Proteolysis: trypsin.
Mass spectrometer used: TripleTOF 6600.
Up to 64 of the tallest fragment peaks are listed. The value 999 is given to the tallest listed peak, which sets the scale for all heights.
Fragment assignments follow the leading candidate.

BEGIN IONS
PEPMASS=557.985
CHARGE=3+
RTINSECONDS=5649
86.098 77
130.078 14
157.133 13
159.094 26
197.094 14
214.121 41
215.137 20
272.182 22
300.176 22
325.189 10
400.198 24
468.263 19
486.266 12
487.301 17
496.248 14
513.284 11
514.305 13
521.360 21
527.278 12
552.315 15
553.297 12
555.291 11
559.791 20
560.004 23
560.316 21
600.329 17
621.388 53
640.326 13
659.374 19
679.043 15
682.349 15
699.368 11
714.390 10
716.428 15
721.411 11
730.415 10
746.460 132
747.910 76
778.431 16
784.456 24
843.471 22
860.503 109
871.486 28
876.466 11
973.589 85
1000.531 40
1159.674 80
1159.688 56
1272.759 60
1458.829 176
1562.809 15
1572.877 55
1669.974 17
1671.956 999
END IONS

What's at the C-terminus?
Lysine, K.

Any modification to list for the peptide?
No, there is none to report.

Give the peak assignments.
86.098  imm L/I
159.094  imm W
197.094  b2-NH3
214.121  b2
325.189  internal INP
400.198  b3
487.301  y8++
496.248  b4-NH3
513.284  b4
552.315  precursor-NH3+++
682.349  b5-NH3
699.368  b5
721.411  y11-NH3++
746.460  y6
778.431  y12-NH3++
843.471  y7-NH3
860.503  y7
973.589  y8
1159.674  y9
1272.759  y10
1458.829  y11
1572.877  y12
1671.956  precursor

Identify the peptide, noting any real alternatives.
* VNWLWINPQVFKK: very strong, 99%

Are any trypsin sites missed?
Missed after K12; count 1.

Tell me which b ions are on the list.
b2, b3, b4 and b5.